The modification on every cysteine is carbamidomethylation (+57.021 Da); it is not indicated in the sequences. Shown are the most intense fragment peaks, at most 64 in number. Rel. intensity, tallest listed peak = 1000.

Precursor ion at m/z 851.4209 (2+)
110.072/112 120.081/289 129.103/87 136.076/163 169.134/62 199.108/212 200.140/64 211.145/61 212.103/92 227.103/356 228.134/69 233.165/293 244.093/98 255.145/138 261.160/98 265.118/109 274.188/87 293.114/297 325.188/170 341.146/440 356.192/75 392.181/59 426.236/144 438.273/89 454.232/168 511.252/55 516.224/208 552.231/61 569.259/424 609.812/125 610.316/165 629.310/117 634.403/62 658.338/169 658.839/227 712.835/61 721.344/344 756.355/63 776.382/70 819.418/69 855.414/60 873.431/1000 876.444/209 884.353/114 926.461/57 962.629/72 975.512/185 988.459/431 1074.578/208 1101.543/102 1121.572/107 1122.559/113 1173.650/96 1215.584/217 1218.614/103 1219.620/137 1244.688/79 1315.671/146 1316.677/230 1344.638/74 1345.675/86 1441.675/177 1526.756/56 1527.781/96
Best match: FLPENIDPFLCTHV - near certain
Mods: only the fixed ones
Elemental formula: C79H116N18O22S
Calculated mass: 1700.8232 Da
Precursor mass error: +2.4 ppm
Backbone bonds with an ion: 11 of 13
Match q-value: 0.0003
Observed mass: 1700.827 Da
Specificity: one end was not made by the enzyme
Fragment matches: 110.072 -> immonium H, 120.081 -> immonium F, 233.165 -> a2+, 255.145 -> y2+, 261.160 -> b2+, 341.146 -> internal PEN, 356.192 -> y3+, 454.232 -> internal LPEN, 516.224 -> y4+, 569.259 -> internal PENID, 629.310 -> y5+, 712.835 -> y12-NH3++, 721.344 -> y12++, 756.355 -> internal PFLCTH, 776.382 -> y6+, 855.414 -> y7-H2O+, 873.431 -> y7+, 926.461 -> b8+, 988.459 -> y8+, 1101.543 -> y9+, 1215.584 -> y10+, 1344.638 -> y11+, 1441.675 -> y12+

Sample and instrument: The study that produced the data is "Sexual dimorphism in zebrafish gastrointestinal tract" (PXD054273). The sample comes from Danio rerio. Recorded for this sample: material: gastrointestinal tract. Protease used: trypsin. Fragment spectra were generated by HCD and measured on Q Exactive HF.